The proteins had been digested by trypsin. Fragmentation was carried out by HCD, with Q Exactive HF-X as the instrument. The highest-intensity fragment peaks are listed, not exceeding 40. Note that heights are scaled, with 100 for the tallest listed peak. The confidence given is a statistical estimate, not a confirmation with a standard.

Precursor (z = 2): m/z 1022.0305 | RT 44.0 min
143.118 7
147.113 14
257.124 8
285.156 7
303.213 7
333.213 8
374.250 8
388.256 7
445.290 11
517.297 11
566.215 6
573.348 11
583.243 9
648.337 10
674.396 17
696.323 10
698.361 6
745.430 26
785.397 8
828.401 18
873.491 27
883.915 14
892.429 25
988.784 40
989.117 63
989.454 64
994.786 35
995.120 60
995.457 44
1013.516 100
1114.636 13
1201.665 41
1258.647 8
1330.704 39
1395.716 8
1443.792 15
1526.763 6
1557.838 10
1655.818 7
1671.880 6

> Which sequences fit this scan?
GINSNNLESQLQATQAARK
How sure: almost certain

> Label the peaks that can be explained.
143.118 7 a2
147.113 14 y1
257.124 8 ?
285.156 7 b3
303.213 7 y2
333.213 8 ?
374.250 8 y3
388.256 7 ?
445.290 11 y4
517.297 11 ?
566.215 6 ?
573.348 11 y5
583.243 9 b6-NH3
648.337 10 ?
674.396 17 y6
696.323 10 b7-NH3
698.361 6 ?
745.430 26 y7
785.397 8 ?
828.401 18 ?
873.491 27 y8
883.915 14 ?
892.429 25 ?
988.784 40 ?
989.117 63 ?
989.454 64 ?
994.786 35 ?
995.120 60 ?
995.457 44 ?
1013.516 100 prec-NH3^2
1114.636 13 y10
1201.665 41 y11
1258.647 8 ?
1330.704 39 y12
1395.716 8 ?
1443.792 15 y13
1526.763 6 ?
1557.838 10 y14
1655.818 7 ?
1671.880 6 y15

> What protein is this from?
Importin subunit alpha-1 (Kpna2, P52293), residues 84 to 102.

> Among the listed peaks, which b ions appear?
b3.

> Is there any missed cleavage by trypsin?
Yes, 1: after R18.